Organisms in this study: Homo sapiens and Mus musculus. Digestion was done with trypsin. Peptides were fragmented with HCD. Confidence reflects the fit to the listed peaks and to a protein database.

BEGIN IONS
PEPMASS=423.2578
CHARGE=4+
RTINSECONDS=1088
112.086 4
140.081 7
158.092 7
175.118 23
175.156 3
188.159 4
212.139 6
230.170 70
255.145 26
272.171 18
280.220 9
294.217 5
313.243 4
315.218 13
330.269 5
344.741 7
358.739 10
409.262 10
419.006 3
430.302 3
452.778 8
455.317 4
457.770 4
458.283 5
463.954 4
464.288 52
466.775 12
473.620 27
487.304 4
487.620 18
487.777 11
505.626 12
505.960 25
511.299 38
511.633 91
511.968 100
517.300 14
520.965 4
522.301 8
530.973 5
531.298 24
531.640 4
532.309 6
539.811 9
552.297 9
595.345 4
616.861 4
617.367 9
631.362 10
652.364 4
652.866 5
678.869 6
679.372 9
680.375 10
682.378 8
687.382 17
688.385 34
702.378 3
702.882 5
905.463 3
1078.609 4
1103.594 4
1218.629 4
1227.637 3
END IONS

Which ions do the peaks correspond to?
{"175.12": "y1", "272.17": "y2", "315.22": "y3 2+", "487.78": "y6 2+", "1103.59": "y7", "552.30": "y7 2+", "294.22": "b1 2+", "358.74": "b2 2+", "466.78": "b4 2+", "531.30": "b5 2+", "473.62": "b6 3+", "158.09": "y1-NH3", "255.15": "y2-NH3", "457.77": "b4-H2O 2+", "112.09": "imm R-NH3", "230.17": "tag ion"}

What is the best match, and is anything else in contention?
(+229.16)-K(+229.16)EESEK(+229.16)PR (almost certain)

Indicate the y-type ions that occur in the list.
y1, y2, y3, y6 and y7.

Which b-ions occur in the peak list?
b1, b2, b4, b5 and b6.

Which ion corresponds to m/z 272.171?
m/z 272.171 is labelled y2, which refers to the last 2 residues (PR), charge 1+.